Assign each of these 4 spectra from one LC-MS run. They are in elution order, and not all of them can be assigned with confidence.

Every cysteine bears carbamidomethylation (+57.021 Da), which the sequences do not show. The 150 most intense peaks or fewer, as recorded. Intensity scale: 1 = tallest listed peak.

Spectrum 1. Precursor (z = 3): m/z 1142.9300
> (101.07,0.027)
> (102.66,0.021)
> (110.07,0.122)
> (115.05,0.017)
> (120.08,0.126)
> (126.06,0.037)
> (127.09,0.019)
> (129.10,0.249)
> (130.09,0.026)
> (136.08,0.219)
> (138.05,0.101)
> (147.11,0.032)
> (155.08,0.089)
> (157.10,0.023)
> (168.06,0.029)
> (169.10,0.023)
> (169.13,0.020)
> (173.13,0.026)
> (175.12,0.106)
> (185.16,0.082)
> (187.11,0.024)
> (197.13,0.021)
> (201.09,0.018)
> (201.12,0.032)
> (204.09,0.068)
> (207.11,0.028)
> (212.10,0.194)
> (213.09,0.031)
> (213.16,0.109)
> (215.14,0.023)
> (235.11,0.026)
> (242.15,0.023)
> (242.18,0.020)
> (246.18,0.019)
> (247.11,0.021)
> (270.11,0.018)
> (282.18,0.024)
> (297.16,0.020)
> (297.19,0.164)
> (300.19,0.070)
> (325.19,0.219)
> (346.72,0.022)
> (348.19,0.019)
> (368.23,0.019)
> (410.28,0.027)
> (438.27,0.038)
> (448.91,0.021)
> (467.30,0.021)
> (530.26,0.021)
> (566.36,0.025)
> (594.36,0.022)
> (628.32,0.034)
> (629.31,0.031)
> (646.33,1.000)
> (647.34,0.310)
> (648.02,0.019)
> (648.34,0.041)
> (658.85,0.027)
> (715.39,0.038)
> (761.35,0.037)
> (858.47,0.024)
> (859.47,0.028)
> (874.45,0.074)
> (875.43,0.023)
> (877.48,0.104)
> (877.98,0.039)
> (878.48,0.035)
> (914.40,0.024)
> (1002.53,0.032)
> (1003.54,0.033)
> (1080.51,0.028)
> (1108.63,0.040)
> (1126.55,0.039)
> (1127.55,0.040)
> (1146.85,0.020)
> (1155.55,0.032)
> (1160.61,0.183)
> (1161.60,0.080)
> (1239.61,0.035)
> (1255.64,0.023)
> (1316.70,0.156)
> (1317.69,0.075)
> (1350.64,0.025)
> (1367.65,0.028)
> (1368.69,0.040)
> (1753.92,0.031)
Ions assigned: y1 = 175.12, y5 = 646.33, y6 = 761.35, y7 = 874.45, y8 = 1002.53, y10 = 1160.61, y12 = 1316.70, y12 2+ = 658.85, y13 2+ = 715.39, y17 2+ = 877.48, b2 = 213.16, b3 = 300.19, b10 = 1126.55, b11 = 1239.61, b12 = 1368.69, y5-H2O = 628.32, y5-NH3 = 629.31, b3-H2O = 282.18, b12-H2O = 1350.64, a2 = 185.16, GG internal = 115.05, PG-CO internal = 127.09, GV-CO internal = 129.10, PG internal = 155.08, GV internal = 157.10, AP internal = 169.10, SL-CO internal = 173.13, VS internal = 187.11, TL-H2O internal = 197.13, AE internal = 201.09, SL internal = 201.12, YA-CO internal = 207.11, PGG internal = 212.10, DP internal = 213.09, TL internal = 215.14, YA internal = 235.11, PGGL internal = 325.19, SLF internal = 348.19, PGGLI internal = 438.27, imm(H) = 110.07, imm(F) = 120.08, imm(Y) = 136.08, y5 13C = 647.34, y5 13C2 = 648.34, y17 2+ 13C = 877.98, y17 2+ 13C2 = 878.48, y8 13C = 1003.54, b10 13C = 1127.55
Best candidate: IVSLFAEHNDLQ[Deamidated]YAAPGGLIGVGTKIDPTLCR (confidence 50%); alternatively IVSLFAEHN[Deamidated]DLQYAAPGGLIGVGTKIDPTLCR (confidence 35%); alternatively none of these (confidence 15%)
Localization is not certain.
Measured neutral mass: 3425.768 Da

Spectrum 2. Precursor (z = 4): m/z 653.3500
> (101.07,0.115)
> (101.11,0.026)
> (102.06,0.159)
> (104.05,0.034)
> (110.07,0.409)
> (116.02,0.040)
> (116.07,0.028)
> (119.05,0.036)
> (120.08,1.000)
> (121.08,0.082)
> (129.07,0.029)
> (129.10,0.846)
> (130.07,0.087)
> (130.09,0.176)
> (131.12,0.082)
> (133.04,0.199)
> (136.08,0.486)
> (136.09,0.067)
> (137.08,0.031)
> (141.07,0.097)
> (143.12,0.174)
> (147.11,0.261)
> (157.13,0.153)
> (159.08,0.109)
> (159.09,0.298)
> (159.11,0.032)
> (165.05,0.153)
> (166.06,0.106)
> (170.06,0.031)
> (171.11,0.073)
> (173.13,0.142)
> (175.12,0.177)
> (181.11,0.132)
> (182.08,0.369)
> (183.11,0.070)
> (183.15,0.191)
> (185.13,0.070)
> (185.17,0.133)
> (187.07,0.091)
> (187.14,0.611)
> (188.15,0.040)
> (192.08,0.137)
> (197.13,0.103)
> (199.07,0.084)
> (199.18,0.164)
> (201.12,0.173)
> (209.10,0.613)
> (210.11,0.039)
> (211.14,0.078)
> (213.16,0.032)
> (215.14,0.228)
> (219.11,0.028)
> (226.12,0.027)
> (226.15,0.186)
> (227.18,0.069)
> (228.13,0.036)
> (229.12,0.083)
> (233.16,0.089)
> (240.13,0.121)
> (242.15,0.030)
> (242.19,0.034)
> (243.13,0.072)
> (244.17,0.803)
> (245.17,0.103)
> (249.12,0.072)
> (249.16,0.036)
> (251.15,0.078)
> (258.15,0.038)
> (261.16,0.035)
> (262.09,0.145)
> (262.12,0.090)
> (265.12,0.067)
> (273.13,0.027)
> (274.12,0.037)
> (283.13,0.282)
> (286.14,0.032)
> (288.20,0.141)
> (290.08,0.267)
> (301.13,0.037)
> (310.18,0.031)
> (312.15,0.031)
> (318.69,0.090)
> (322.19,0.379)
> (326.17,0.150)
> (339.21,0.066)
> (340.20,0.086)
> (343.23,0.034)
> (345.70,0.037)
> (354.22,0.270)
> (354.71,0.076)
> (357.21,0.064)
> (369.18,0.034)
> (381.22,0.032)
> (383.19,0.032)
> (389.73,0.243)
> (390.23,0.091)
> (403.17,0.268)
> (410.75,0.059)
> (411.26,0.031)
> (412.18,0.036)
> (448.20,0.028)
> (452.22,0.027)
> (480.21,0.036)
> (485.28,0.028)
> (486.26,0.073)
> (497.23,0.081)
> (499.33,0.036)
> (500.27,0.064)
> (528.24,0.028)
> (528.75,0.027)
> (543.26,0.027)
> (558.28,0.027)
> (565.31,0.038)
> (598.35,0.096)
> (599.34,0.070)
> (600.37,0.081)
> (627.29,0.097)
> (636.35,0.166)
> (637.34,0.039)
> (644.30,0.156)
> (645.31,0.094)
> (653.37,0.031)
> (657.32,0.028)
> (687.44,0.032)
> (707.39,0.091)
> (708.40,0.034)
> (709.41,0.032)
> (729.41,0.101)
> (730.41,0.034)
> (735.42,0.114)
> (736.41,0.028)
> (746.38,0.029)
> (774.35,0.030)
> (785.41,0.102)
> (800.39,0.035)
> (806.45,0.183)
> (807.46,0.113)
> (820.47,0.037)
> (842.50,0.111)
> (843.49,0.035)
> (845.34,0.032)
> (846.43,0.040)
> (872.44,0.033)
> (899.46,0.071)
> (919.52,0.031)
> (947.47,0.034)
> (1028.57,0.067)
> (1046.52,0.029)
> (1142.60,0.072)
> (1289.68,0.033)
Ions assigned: y1 = 147.11, y2 = 244.17, y3 = 343.23, y5 = 600.37, y6 = 729.41, y7 = 842.50, y8 = 1028.57, y9 = 1142.60, y10 = 1289.68, y13 2+ = 846.43, b2 = 209.10, b3 = 322.19, b5 = 565.31, b6 = 636.35, b7 = 735.42, b8 = 806.45, y1-H2O = 129.10, y1-NH3 = 130.09, y2-H2O = 226.15, a2 = 181.11, AVA internal = 242.15, DAV internal = 286.14, EVP internal = 326.17, IKD internal = 357.21, LCE internal = 403.17, EKEV internal = 486.26, LEKE internal = 500.27, NWLE internal = 543.26, imm(K) = 101.11, imm(E) = 102.06, imm(H) = 110.07, imm(F) = 120.08, imm(C(cam)) = 133.04, imm(W) = 159.09, imm(F) 13C = 121.08, b2 13C = 210.11, y2 13C = 245.17, y6 13C = 730.41, b8 13C = 807.46
Best candidate: AHIKDAVALCELFNWLEKEVPK (confidence 99%)
Species: Homo sapiens
Measured neutral mass: 2609.371 Da

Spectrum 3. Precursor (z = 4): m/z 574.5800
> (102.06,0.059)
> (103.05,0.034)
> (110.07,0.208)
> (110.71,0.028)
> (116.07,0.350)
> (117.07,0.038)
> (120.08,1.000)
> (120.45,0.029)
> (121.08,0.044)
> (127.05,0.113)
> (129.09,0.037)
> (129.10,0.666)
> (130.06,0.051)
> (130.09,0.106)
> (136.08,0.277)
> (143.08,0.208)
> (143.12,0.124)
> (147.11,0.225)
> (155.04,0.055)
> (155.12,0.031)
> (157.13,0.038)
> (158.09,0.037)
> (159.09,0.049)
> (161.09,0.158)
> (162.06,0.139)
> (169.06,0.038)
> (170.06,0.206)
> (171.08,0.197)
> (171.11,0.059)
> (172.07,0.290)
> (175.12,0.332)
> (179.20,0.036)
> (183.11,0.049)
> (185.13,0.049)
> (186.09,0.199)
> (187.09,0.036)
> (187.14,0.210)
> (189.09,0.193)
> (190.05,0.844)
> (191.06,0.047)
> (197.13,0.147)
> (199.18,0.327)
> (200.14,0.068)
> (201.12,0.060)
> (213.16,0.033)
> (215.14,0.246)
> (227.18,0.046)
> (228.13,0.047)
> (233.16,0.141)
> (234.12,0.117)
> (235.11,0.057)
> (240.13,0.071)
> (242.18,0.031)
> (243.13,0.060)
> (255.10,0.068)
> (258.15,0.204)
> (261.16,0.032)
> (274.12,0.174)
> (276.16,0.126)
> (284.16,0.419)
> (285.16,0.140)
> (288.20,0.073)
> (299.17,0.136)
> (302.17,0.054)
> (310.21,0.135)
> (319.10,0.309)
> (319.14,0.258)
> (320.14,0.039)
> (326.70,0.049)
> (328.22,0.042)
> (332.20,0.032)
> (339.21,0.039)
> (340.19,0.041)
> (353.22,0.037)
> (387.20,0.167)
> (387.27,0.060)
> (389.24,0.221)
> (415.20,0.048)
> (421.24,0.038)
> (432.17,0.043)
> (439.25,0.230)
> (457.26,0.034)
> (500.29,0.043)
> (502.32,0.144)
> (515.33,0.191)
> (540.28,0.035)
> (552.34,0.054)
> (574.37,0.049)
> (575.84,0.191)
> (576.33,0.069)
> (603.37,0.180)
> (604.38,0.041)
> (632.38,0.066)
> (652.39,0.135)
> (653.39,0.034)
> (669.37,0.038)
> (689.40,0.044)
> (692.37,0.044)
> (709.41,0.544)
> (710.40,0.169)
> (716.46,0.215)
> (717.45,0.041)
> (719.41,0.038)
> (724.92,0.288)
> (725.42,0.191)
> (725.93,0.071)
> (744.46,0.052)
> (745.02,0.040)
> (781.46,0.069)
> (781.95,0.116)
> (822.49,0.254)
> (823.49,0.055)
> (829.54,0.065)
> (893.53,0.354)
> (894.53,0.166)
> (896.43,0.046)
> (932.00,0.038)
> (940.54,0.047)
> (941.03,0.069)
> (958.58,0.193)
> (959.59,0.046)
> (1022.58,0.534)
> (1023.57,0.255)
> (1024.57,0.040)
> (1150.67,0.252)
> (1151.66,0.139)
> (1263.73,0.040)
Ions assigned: y1 = 175.12, y2 = 288.20, y3 = 387.27, y4 = 515.33, y5 = 652.39, y5 2+ = 326.70, y6 = 709.41, y7 = 822.49, y8 = 893.53, y9 = 1022.58, y10 = 1150.67, y11 2+ = 632.38, y12 2+ = 689.40, y13 2+ = 724.92, y14 2+ = 781.46, b2 = 189.09, b3 = 302.17, y1-NH3 = 158.09, y6-NH3 = 692.37, y17-NH3 2+ = 932.00, b2-H2O = 171.08, b3-H2O = 284.16, a2 = 161.09, IGN internal = 285.16, IAN internal = 299.17, TII-H2O internal = 310.21, GNF internal = 319.14, TII internal = 328.22, FIA internal = 332.20, imm(E) = 102.06, imm(H) = 110.07, imm(F) = 120.08, imm(F) 13C = 121.08, GNF internal 13C = 320.14, y5 13C = 653.39, y13 2+ 13C = 725.42, y13 2+ 13C2 = 725.93, y8 13C = 894.53, y9 13C = 1023.57, y9 13C2 = 1024.57
Best candidate: STIIGNFIANLKEALGHQVIR via the M+1 peak (confidence 75%); alternatively STIIGN[Deamidated]FIANLKEALGHQVIR (confidence 15%)
The 1 Da shift has two readings: isotope or deamidation.
Species: Homo sapiens
Measured neutral mass: 2294.291 Da (M+1 peak)

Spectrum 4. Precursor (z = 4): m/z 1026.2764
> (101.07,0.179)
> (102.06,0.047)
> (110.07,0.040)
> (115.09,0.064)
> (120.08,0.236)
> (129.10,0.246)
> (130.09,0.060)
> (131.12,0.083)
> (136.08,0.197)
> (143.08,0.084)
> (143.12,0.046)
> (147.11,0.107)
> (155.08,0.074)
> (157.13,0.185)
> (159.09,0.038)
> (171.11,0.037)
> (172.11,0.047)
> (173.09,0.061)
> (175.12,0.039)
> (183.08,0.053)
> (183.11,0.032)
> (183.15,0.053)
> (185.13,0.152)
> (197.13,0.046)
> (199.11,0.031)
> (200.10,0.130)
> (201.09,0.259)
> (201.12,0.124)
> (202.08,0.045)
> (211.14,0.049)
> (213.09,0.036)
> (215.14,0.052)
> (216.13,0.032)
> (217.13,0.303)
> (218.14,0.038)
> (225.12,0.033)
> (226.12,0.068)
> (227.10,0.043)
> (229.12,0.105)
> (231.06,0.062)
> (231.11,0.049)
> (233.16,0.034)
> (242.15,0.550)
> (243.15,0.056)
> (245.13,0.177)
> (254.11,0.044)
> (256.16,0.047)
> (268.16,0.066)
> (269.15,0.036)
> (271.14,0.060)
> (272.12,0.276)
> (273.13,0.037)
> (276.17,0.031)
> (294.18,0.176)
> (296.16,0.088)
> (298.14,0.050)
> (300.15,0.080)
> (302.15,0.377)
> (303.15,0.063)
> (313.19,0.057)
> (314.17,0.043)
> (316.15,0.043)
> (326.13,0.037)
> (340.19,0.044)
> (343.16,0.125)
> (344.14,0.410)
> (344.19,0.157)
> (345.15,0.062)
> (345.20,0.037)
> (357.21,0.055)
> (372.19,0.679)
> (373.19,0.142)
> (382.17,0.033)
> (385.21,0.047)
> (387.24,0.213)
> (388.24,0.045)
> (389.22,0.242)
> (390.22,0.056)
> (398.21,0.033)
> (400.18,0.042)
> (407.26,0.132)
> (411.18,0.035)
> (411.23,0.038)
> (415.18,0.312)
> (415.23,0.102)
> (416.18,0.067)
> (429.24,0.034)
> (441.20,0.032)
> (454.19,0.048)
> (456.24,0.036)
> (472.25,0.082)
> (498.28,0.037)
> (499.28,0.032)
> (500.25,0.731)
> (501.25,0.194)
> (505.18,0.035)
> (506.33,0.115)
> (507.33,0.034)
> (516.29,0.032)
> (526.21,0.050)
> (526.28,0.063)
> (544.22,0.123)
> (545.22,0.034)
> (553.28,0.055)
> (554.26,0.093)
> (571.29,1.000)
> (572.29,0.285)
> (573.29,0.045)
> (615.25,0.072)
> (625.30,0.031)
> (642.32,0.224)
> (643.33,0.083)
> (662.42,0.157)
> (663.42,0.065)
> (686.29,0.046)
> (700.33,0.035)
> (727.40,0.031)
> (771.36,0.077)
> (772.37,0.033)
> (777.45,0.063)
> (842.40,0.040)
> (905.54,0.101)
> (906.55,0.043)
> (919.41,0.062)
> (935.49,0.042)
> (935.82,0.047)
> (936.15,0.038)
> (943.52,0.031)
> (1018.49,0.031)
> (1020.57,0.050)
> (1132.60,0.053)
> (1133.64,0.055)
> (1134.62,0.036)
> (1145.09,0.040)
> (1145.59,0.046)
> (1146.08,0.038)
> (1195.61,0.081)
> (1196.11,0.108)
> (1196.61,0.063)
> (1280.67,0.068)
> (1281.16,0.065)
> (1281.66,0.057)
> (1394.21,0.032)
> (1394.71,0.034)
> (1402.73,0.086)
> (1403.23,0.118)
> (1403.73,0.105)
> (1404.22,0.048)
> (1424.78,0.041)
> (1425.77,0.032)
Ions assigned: y1 = 147.11, y2 = 294.18, y3 = 407.26, y4 = 506.33, y6 = 662.42, y7 = 777.45, y8 = 905.54, y9 = 1020.57, y12 = 1424.78, y16 2+ = 943.52, y20 2+ = 1145.09, y21 2+ = 1195.61, y23 2+ = 1280.67, y25 2+ = 1402.73, y25 3+ = 935.49, b3 = 372.19, b4 = 500.25, b5 = 571.29, b6 = 642.32, b7 = 771.36, b8 = 842.40, y1-H2O = 129.10, y1-NH3 = 130.09, y2-H2O = 276.17, y25-NH3 2+ = 1394.21, b5-H2O = 553.28, b5-NH3 = 554.26, b6-NH3 = 625.30, a2 = 231.11, a3 = 344.19, a4 = 472.25, AA-CO internal = 115.09, AA internal = 143.08, GI-CO internal = 143.12, AI-CO internal = 157.13, GI internal = 171.11, QA-CO internal = 172.11, AE-CO internal = 173.09, AE-H2O internal = 183.08, IP-CO internal = 183.15, AI internal = 185.13, IT-H2O internal = 197.13, QA internal = 200.10, AE internal = 201.09, ID-CO internal = 201.12, SN internal = 202.08, IP internal = 211.14, IT internal = 215.14, SK internal = 216.13, PF-CO internal = 217.13, ID internal = 229.12, DD internal = 231.06, LQ internal = 242.15, PF internal = 245.13, AAE-H2O internal = 254.11, GVV internal = 256.16, QAA internal = 271.14, AAE internal = 272.12, EAI-H2O internal = 296.16, AID internal = 300.15, PFG internal = 302.15, LQA internal = 313.19, EAI internal = 314.17, AAEA internal = 343.16, IDD internal = 344.14, LDK internal = 357.21, AEAI internal = 385.21, FLQ internal = 389.22, QAAE internal = 400.18, AIDD internal = 415.18, IPFG internal = 415.23, DDIP internal = 441.20, imm(Q) = 101.07, imm(E) = 102.06, imm(F) = 120.08, imm(Y) = 136.08, PF-CO internal 13C = 218.14, LQ internal 13C = 243.15, AAE internal 13C = 273.13, PFG internal 13C = 303.15, IDD internal 13C = 345.15, a3 13C = 345.20, b3 13C = 373.19, FLQ internal 13C = 390.22, AIDD internal 13C = 416.18, b4 13C = 501.25, y4 13C = 507.33, b5 13C = 572.29, b5 13C2 = 573.29, b6 13C = 643.33, y6 13C = 663.42, b7 13C = 772.37, y8 13C = 906.55, y25 3+ 13C = 935.82, y25 3+ 13C2 = 936.15, y20 2+ 13C = 1145.59, y21 2+ 13C = 1196.11, y21 2+ 13C2 = 1196.61, y23 2+ 13C = 1281.16, y23 2+ 13C2 = 1281.66, y25-NH3 2+ 13C = 1394.71, y25 2+ 13C = 1403.23, y25 2+ 13C2 = 1403.73, y25 2+ 13C3 = 1404.22
Best candidate: [Gln->pyro-Glu]-QFLQAAEAIDDIPFGITSNSDVFSKYQLDKDGVVLFK (confidence 99%)
Species: Homo sapiens
Measured neutral mass: 4101.076 Da

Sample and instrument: The biological source of the sample is Homo sapiens. Sample details: material: primary fibroblasts; treatment: interleukin 1-beta; extract: cytoplasmic fraction; method: Q Exactive, data-dependent, label-free. The peptides come from proteins digested with trypsin. Fragmentation | HCD.